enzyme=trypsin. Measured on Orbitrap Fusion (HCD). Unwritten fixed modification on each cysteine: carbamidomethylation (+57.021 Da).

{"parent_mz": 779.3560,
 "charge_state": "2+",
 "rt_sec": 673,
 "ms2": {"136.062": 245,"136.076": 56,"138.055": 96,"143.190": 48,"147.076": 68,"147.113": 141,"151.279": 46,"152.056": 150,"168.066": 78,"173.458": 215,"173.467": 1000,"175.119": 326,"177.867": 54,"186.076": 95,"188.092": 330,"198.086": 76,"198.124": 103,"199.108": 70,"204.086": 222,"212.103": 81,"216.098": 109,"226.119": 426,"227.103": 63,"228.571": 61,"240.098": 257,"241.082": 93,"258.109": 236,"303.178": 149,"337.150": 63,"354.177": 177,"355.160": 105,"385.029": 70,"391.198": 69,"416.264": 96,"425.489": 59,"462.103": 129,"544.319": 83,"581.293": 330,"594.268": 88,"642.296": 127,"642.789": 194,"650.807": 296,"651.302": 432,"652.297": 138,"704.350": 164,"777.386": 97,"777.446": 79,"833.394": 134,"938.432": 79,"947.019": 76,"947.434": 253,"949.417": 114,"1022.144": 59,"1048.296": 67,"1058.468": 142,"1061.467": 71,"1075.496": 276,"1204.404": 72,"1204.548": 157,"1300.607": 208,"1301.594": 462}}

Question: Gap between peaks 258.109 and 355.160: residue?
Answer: Observed difference: 97.051. Matching residue: proline (P). Residue mass: 97.053.

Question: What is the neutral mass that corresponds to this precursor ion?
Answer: 1556.697 Da. Working: subtract the proton mass 1.00728 from the m/z, then multiply by 2.

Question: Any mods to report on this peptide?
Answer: Modifications to report: none.

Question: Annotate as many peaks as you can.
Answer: 175.119 is y1, 303.178 is y2, 416.264 is y3, 544.319 is y4, 704.350 is y5, 833.394 is y6, 947.434 is y7, 1075.496 is y8, 1300.607 is y10, 650.807 is y10(2+), 258.109 is b2, 355.160 is b3, 1058.468 is y8-17, 642.296 is y10-17(2+), 240.098 is b2-18, 241.082 is b2-17, 337.150 is b3-18, 354.177 is internal-QPQ

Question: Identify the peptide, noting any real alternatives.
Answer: EQPQQNECQIQR, probability 99%

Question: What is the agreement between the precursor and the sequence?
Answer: Error -1.7 ppm vs. calculated m/z 779.3574.

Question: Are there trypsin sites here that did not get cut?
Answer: No missed cleavages.

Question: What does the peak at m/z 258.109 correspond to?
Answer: The ion observed at m/z 258.109 is b2. It represents the first 2 residues (EQ), charge 1+.